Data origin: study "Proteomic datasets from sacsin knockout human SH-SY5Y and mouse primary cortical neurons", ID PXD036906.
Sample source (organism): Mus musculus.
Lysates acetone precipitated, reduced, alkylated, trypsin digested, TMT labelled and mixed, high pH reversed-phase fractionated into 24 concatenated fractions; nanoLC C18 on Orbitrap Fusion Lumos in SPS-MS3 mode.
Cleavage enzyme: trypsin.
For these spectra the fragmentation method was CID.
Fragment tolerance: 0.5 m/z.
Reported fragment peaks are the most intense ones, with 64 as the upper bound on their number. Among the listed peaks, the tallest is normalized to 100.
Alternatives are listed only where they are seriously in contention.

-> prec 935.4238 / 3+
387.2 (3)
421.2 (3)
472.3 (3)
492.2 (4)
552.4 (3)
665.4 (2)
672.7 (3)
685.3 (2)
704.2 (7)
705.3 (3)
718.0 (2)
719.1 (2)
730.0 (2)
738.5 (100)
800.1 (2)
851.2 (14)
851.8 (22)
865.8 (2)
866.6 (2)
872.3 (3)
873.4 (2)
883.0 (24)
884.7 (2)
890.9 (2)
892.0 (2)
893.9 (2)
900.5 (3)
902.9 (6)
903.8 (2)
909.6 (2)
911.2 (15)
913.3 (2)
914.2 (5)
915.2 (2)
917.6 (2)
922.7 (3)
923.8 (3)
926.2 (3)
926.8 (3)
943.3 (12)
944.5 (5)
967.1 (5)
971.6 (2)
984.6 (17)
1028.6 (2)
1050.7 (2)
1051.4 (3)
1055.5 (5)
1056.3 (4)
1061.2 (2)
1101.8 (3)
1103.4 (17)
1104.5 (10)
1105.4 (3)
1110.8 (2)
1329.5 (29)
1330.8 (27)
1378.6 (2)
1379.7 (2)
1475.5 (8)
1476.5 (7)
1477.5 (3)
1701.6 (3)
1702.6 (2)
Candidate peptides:
#1 (tmt)-ELMTPAAC(cam)PEPPPEAPSDGDHDEL, probability 0.99
Chemical formula: C116[13C]4H183N28[15N]O44S2; Monoisotopic mass: 2803.2520 Da; Precursor error: -0.9 ppm; Backbone bonds with an ion: 8 of 23; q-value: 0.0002; Neutral mass: 2803.250 Da; Peptide ends: one end was not made by the enzyme; Residues whose order the peaks leave open: E1-L2, M3-T4, P5-A6, P9-E10, P11-A15, P16-S17, D18-L24
Fragment assignments:
* 800.1 = y7
* 1475.5 = y14
* 738.5 = y14²⁺
* 1701.6 = y16 +PE
* 851.8 = y16²⁺
* 967.1 = y18²⁺ +AC(cam)
* 1050.7 = y20²⁺ +PA
* 472.3 = b2 +(tmt)-EL
* 704.2 = b4 +MT
* 872.3 = b6 +PA
* 943.3 = b7 +A
* 1103.4 = b8 +C(cam)
* 1329.5 = b10 +PE
* 911.2 = b15²⁺
* 705.3 = b4 isotope
* 944.5 = b7 isotope
* 1104.5 = b8 isotope
* 1476.5 = y14 isotope
* 1702.6 = y16 isotope